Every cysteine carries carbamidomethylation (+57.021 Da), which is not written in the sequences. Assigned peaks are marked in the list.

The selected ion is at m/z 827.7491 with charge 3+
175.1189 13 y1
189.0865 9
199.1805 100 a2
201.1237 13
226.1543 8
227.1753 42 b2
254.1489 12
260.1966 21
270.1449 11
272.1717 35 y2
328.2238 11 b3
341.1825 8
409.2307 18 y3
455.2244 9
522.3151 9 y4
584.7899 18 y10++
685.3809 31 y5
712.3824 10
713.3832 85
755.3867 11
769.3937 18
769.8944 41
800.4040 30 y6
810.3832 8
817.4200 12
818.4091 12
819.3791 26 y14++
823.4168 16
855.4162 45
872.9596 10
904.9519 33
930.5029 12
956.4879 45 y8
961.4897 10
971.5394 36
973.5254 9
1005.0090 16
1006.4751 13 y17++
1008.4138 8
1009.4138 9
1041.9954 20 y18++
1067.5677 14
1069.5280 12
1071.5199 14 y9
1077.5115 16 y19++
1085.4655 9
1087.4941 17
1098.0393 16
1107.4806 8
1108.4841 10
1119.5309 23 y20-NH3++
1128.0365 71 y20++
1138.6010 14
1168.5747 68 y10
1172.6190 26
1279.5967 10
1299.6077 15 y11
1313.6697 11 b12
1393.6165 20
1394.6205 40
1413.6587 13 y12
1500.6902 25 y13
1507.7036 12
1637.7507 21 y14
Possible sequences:
1) LITAANFIHSNMPDGVDYLHPR (prob. 0.99)
Modifications: none
Error: -0.6 ppm
Explained intensity: 50%
Cleavages seen: 17 of 21
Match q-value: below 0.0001
Measured neutral mass: 2480.225 Da
Probable second peptide in the scan: TSVGESLVGDGNEVAHIDLIM(ox)GPR, charge 3, m/z 828.08; its peaks: b2 189.0865, y7 817.4200, y8 930.5029, y9 1067.5677, y10 1138.6010

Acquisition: Organism(s): Methylocystis hydrogenophila. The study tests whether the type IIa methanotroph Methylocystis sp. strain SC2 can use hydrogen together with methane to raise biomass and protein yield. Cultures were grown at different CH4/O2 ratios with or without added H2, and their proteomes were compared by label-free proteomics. Conditions of this sample: strain: SC2; material: cells. The peptides come from proteins digested with trypsin. Spectra were acquired on Q Exactive.